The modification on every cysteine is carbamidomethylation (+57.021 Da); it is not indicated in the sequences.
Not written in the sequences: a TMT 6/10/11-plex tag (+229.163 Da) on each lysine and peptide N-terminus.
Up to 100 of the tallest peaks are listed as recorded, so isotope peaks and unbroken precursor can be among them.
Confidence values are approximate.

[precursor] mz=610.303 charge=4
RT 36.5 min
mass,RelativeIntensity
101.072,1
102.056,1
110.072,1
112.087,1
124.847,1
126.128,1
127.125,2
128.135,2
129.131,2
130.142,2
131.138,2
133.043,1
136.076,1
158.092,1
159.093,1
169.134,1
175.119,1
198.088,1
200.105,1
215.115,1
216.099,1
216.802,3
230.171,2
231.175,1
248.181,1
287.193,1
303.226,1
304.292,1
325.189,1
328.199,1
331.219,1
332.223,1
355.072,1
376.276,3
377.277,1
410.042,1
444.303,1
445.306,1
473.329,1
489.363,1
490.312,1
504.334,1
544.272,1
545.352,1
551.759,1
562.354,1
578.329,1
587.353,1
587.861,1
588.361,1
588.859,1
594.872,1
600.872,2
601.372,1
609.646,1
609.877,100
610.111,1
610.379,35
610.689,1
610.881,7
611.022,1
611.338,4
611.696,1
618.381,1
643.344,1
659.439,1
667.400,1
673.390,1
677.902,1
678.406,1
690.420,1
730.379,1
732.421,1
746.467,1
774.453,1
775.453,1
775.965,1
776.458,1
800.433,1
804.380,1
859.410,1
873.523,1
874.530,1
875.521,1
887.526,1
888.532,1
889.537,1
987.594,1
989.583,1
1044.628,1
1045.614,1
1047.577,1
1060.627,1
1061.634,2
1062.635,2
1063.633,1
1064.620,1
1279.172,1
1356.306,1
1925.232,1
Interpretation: GPCVSENEIGTGGTCQWK
Est. probability: 0.90
Next best: none close
PTMs: only the fixed ones
Elemental formula: C97[13C]8H166N26[15N]2O34S2
Intensity explained: 9%
Bonds covered: 8 of 17
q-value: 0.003
Source protein: Protein transport protein SEC23 (Sec23a, F7F6X6)
Position in protein: 430-447
Neutral mass: 2437.183 Da
Ions assigned: 101.072 is Q immonium; 102.056 is E immonium; 126.128 is tag reporter; 127.125 is tag reporter; 128.135 is tag reporter; 129.131 is tag reporter; 130.142 is tag reporter; 131.138 is tag reporter; 133.043 is C(cam) immonium; 159.093 is W immonium; 230.171 is tag ion; 231.175 is tag ion 13C; 287.193 is b1; 376.276 is y1; 377.277 is y1 13C; 544.272 is b3; 562.354 is y2; 643.344 is b4; 673.390 is y3-NH3; 690.420 is y3; 730.379 is b5; 859.410 is b6

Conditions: The sample analysed here came from Rattus norvegicus. Experimental condition: material: adenohypophysis; multiplexed conditions: negative control and GnRH (gonadorelin) treated. The proteins had been digested by trypsin. Spectra were recorded on Q Exactive HF using HCD fragmentation.